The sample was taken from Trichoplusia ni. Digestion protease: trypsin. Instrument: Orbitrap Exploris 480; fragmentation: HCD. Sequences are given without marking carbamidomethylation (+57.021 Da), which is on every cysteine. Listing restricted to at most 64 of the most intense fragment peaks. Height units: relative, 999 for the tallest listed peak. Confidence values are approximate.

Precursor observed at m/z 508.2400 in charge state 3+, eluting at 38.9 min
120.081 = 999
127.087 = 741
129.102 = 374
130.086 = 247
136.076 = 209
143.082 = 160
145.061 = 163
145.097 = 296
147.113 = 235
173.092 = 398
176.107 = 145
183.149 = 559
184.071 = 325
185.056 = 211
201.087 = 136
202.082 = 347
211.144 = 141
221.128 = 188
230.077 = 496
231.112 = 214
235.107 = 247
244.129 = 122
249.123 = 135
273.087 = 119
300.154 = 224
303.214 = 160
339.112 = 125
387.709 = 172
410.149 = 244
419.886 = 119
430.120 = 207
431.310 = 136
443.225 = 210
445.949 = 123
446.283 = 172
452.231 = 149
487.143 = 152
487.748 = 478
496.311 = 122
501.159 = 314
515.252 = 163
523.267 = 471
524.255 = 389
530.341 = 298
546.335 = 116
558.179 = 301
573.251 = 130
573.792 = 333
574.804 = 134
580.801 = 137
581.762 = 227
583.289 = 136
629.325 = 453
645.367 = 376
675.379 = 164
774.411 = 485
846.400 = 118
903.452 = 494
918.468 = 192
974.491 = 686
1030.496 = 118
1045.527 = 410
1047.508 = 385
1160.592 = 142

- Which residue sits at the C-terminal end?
  Lysine, symbol K.

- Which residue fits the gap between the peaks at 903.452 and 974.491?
  Gap 71.039: alanine (A), residue mass 71.037.

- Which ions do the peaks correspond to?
  - y1 +K, 147.113
- y2 +R, 303.214
- y4 +QV, 530.341
- y5 +D, 645.367
- y6 +E, 774.411
- y6²⁺, 387.709
- y7 +E, 903.452
- y7²⁺, 452.231
- y8 +A, 974.491
- y8²⁺, 487.748
- y9 +A, 1045.527
- y9²⁺, 523.267
- y10²⁺ +T, 573.792
- b2 +ND, 230.077
- y1-H2O, 129.102
- y1-NH3, 130.086
- y7-H2O²⁺, 443.225
- a2, 202.082
- internal AA, 143.082
- internal TA-CO, 145.097
- internal TA, 173.092
- internal AE, 201.087
- internal FT-CO, 221.128
- internal FT-H2O, 231.112
- internal TAA, 244.129
- internal FT, 249.123
- immonium F, 120.081

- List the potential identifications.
  1) NDFTAAEEDQVRK - 90%

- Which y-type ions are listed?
  y1, y2, y4, y5, y6, y7, y8, y9 and y10.

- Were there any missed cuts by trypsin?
  Missed cleavage count: 1; located after R12.